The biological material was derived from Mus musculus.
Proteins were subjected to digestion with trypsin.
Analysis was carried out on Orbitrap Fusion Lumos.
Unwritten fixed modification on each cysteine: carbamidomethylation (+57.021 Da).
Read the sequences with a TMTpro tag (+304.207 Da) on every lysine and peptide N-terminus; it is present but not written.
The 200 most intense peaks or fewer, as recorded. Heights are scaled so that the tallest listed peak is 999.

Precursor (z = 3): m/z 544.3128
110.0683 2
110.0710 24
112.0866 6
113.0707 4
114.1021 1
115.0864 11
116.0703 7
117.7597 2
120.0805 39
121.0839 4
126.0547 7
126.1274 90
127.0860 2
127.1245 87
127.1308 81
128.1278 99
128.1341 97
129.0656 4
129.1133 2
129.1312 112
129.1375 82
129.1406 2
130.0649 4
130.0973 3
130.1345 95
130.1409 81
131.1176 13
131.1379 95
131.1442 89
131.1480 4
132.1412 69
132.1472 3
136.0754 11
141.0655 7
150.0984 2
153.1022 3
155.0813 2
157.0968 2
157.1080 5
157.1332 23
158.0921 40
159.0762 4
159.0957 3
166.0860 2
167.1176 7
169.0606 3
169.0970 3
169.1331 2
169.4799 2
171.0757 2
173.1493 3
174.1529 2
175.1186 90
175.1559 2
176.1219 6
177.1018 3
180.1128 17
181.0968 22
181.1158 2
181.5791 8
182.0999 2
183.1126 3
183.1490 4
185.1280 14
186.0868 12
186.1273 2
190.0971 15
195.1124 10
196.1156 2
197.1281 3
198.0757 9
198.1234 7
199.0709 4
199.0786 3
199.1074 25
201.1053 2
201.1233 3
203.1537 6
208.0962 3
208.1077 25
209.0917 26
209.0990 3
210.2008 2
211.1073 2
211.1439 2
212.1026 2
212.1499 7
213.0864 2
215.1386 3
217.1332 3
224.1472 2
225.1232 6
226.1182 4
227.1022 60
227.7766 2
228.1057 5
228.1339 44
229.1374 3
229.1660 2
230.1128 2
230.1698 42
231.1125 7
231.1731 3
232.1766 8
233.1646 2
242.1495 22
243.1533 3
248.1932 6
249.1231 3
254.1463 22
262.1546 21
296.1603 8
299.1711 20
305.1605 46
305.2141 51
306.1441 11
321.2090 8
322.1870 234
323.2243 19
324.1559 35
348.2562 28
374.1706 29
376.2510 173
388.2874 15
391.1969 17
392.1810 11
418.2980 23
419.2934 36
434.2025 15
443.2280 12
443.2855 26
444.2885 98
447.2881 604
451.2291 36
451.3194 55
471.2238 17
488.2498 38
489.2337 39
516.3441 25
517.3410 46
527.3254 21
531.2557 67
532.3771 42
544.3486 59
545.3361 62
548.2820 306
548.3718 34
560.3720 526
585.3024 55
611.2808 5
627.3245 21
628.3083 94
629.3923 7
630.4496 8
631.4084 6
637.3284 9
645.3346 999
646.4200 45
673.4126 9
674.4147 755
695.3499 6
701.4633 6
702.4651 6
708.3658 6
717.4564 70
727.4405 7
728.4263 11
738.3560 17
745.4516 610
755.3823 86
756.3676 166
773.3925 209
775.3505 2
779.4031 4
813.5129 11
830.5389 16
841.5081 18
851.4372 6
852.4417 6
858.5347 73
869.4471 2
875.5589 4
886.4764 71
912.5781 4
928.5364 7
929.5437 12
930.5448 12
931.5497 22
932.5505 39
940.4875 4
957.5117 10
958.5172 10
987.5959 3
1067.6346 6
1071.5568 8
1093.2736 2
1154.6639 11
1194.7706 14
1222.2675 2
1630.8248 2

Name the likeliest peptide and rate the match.
  AALNALQPPEFR: confident

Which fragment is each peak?
y1 +R = 175.1186, y2 +F = 322.1870, y3 +E = 451.2291, y3^2+ = 226.1182, y4 +P = 548.2820, y5 +P = 645.3346, y6 +Q = 773.3925, y7 +L = 886.4764, y8 +A = 957.5117, y9 +N = 1071.5568, b1 +A = 376.2510, b2 +A = 447.2881, b3 +L = 560.3720, b4 +N = 674.4147, b5 +A = 745.4516, b6 +L = 858.5347, y1-18 = 157.1080, y1-17 = 158.0921, y2-17 = 305.1605, y3-17 = 434.2025, y4-17 = 531.2557, y5-18 = 627.3245, y5-17 = 628.3083, y6-18 = 755.3823, y6-17 = 756.3676, y7-17 = 869.4471, y8-17 = 940.4875, b5-18 = 727.4405, b5-17 = 728.4263, b6-17 = 841.5081, a1 = 348.2562, a2 = 419.2934, a3 = 532.3771, a4 = 646.4200, a5 = 717.4564, a6 = 830.5389, int(AL-28) = 157.1332, int(PP-28) = 167.1176, int(AL) = 185.1280, int(NA) = 186.0868, int(PP) = 195.1124, int(PE-28) = 199.1074, int(PE-18) = 209.0917, int(PE) = 227.1022, int(LN) = 228.1339, int(LQ) = 242.1495, int(ALN) = 299.1711, int(PPE-18) = 306.1441, int(PPE) = 324.1559, int(PEF) = 374.1706, int(PPEF) = 471.2238, Imm-R-17 = 112.0866, Imm-F = 120.0805, Imm-R = 129.1133, tag ion = 305.2141, reporter = 126.1274, reporter = 127.1245, reporter = 127.1308, reporter = 128.1278, reporter = 128.1341, reporter = 129.1312, reporter = 129.1375, reporter = 129.1406, reporter = 130.1345, reporter = 130.1409, reporter = 131.1379, reporter = 131.1442, reporter = 131.1480, reporter = 132.1412, reporter = 132.1472, Imm-F M+1 = 121.0839, y1-17 M+1 = 159.0957, y1 M+1 = 176.1219, int(PP) M+1 = 196.1156, int(PE) M+1 = 228.1057, int(LN) M+1 = 229.1374, int(LQ) M+1 = 243.1533, y8 M+1 = 958.5172

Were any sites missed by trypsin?
It has none.

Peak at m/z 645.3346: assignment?
At m/z 645.3346: y5, corresponding to the last 5 residues (PPEFR), charge 1+.